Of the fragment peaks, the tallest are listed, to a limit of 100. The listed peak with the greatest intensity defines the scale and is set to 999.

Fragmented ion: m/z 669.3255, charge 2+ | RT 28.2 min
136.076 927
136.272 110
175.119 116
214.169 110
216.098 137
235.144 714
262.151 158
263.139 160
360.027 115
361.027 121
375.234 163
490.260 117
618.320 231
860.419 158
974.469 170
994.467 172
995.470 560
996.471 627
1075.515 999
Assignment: YVTNNQQDISR 0.99
PTMs: none
Elemental formula: C55H88N18O21
Calculated mass: 1336.6371 Da
Matched intensity: 69%
Bonds covered: 8 of 10
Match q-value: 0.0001
Residues whose order the peaks leave open: Y1-V2, N5-Q6
Annotated peaks:
136.076 imm Y
175.119 y1
216.098 internal TN
235.144 a2
262.151 y2
263.139 b2
375.234 y3
490.260 y4
618.320 y5
860.419 y7
974.469 y8
1075.515 y9

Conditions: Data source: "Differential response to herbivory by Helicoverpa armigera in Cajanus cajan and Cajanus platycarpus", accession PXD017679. The sample was obtained from Cajanus cajan. The sample: material: leaf. The digesting enzyme was trypsin. The instrument was Q Exactive HF.